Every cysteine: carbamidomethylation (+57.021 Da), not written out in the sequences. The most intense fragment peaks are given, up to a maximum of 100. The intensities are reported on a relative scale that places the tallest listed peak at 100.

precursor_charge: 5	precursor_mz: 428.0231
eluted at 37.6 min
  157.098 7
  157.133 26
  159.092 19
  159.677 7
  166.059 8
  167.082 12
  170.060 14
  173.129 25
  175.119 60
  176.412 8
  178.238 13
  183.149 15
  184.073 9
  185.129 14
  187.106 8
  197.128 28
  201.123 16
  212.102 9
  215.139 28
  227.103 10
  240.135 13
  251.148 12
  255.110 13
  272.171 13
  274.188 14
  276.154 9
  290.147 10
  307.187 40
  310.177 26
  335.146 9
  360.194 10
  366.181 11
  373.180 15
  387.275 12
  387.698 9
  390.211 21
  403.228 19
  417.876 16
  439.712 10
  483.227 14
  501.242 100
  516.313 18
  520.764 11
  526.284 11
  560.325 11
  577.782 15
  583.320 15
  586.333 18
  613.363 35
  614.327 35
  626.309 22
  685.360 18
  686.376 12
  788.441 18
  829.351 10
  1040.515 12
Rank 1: DRTQIALSPNN[Deamidated]HEVHIYK
Est. probability: 0.95
Mods: deamidation on N11
Molecular formula: C93H146N28O30
Bonds covered: 10 of 17
Peak annotations: 255.110 (b2-NH3), 310.177 (y2), 366.181 (HEV internal), 373.180 (b3), 417.876 (y10(3+)), 483.227 (b4-H2O), 501.242 (b4), 520.764 (y8(2+)), 560.325 (y4), 577.782 (y9(2+)), 586.333 (a5), 614.327 (b5), 626.309 (y10(2+)), 685.360 (b6), 788.441 (y6), 1040.515 (y8)

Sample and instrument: Material from Mus musculus was analysed. The sample: strain: C57; material: sensorimotor cortex homogenate; treatment: alpha-synuclein preformed fibrils; time: 3 months post-injection; extract: phosphopeptide enrichment (PolyMAC). The digesting enzyme was trypsin. Mass spectrometer: Orbitrap Fusion Lumos. Fragmentation method: HCD.